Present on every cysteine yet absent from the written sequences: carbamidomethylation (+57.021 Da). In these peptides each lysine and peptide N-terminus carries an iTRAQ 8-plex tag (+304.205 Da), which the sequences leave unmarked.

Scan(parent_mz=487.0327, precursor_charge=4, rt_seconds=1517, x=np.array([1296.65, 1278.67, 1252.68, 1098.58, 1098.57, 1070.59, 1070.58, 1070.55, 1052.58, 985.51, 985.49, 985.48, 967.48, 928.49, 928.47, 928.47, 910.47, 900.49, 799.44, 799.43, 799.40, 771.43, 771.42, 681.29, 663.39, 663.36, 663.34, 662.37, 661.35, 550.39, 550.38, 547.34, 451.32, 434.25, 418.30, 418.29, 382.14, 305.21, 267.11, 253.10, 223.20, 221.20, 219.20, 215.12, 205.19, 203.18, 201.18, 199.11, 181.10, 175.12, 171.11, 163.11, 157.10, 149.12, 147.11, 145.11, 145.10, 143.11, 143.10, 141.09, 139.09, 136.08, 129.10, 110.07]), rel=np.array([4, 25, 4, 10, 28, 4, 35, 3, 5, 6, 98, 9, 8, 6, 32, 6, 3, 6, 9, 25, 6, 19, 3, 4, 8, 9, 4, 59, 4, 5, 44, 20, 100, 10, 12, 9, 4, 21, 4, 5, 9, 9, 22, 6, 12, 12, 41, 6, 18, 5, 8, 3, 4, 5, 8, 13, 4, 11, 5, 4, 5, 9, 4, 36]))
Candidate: LEDHEGLPTVVK
Posterior probability: 0.99
PTMs: only the fixed ones
Theoretical neutral mass: 1944.1142 Da
Precursor mass error: -6.4 ppm
Intensity explained: 53%
Cleavages seen: 9 of 11
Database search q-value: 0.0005
Protein match: Cysteine--tRNA ligase, cytoplasmic (CARS1, A0ABI7W6C8)
Protein's organism: Felis catus
Order not fixed by the main ion series: P8-V10
Annotated peaks:
mz,ion
451.32,y_1
550.39,y_2
418.30,b_1
547.34,b_2
662.37,b_3
799.43,b_4
928.47,b_5
985.49,b_6
1098.57,b_7
910.47,b_5-H2O
967.48,b_6-H2O
1278.67,b_9-H2O
771.43,a_4
1070.58,a_7
171.11,int GL
267.11,int HE
110.07,immonium H

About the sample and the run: The sample analysed here came from Felis catus. Recorded for this sample: time: 7 days post-infection. Proteins were digested with trypsin. MS instrument: TripleTOF 5600.